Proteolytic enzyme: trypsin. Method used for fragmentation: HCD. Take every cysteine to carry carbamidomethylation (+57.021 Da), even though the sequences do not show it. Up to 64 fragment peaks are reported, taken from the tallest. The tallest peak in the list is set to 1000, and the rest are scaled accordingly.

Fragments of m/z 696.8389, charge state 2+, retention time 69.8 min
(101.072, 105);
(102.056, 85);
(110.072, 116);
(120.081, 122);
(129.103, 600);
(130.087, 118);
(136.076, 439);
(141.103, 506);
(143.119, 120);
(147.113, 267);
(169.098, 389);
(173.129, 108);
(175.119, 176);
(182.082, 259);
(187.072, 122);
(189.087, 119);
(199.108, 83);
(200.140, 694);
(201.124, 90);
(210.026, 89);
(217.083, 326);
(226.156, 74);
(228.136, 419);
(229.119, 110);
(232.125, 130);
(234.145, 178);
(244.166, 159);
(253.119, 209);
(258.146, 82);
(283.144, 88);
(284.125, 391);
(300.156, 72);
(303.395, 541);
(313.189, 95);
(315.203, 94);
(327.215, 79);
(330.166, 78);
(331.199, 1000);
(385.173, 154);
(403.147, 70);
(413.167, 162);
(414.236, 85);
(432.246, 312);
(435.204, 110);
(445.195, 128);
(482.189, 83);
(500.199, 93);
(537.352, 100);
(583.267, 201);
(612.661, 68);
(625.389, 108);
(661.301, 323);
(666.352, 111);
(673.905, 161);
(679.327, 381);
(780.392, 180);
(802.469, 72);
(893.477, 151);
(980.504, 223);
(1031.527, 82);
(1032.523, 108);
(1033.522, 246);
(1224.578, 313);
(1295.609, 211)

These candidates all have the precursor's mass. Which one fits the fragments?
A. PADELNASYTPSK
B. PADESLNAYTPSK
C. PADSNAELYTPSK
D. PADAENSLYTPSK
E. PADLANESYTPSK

B.

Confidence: firm, 99%
Matched peaks: 147.113 [y1+ +K]; 234.145 [y2+ +S]; 331.199 [y3+ +P]; 432.246 [y4+ +T]; 666.352 [y6+ +AY]; 780.392 [y7+ +N]; 893.477 [y8+ +L]; 980.504 [y9+ +S]; 1224.578 [y11+ +DE]; 1295.609 [y12+ +A]; 169.098 [b2+ +PA]; 284.125 [b3+ +D]; 413.167 [b4+ +E]; 500.199 [b5+ +S]; 129.103 [y1-H2O+]; 130.087 [y1-NH3+]; 313.189 [y3-H2O+]; 414.236 [y4-H2O+]; 482.189 [b5-H2O+]; 141.103 [a2+]; 385.173 [a4+]; 173.129 [internal SL-CO]; 187.072 [internal AD]; 189.087 [internal ES-CO]; 199.108 [internal TP]; 200.140 [internal LN-CO]; 201.124 [internal SL]; 217.083 [internal ES]; 228.136 [internal LN]; 330.166 [internal ESL]; 403.147 [internal ADES]; 445.195 [internal DESL]; 102.056 [Imm-E]; 136.076 [Imm-Y]